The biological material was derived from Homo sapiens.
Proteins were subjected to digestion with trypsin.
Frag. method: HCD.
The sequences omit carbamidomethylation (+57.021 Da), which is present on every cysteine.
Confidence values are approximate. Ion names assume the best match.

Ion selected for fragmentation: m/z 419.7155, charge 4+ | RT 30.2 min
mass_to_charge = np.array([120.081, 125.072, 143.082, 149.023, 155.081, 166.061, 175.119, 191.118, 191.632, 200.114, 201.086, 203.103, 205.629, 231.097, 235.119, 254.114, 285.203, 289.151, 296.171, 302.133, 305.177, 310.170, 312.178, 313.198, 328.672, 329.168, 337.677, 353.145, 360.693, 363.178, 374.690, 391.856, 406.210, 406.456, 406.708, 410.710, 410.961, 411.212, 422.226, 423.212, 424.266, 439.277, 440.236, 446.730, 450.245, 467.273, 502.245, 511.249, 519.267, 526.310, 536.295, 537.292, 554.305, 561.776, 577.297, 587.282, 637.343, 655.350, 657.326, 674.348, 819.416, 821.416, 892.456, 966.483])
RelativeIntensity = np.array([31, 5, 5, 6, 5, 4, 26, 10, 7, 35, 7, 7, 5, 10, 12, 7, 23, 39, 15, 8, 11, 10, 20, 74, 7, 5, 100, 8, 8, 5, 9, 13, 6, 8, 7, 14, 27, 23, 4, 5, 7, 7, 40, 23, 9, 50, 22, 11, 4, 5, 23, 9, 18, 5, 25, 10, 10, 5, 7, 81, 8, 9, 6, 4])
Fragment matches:
175.12	y1+
312.18	y2+
440.24	y3+
577.30	y4+
289.15	y4++
674.35	y5+
337.68	y5++
821.42	y6+
411.21	y6++
892.46	y7+
446.73	y7++
511.25	y8++
561.78	y9++
200.11	b1+
313.20	b2+
205.63	b3++
467.27	b4+
554.31	b5+
655.35	b6+
422.23	y3-H2O+
423.21	y3-NH3+
657.33	y5-NH3+
329.17	y5-NH3++
502.25	y8-H2O++
296.17	b2-NH3+
450.25	b4-NH3+
536.30	b5-H2O+
637.34	b6-H2O+
285.20	a2+
439.28	a4+
526.31	a5+
155.08	internal PG
201.09	internal EA
203.10	internal TE-CO
231.10	internal TE
235.12	internal PH
302.13	internal TEA
363.18	internal PHQ
120.08	imm. F
Possible peptides:
1) [Carbamyl]-RIPGSTEAFPHQHR [99%]
PTMs: carbamylation on the N-terminus
Molecular formula: C72H110N26O21
Mass error: -0.6 ppm
Matched intensity: 79%
Species: Homo sapiens
Residues whose order the peaks leave open: none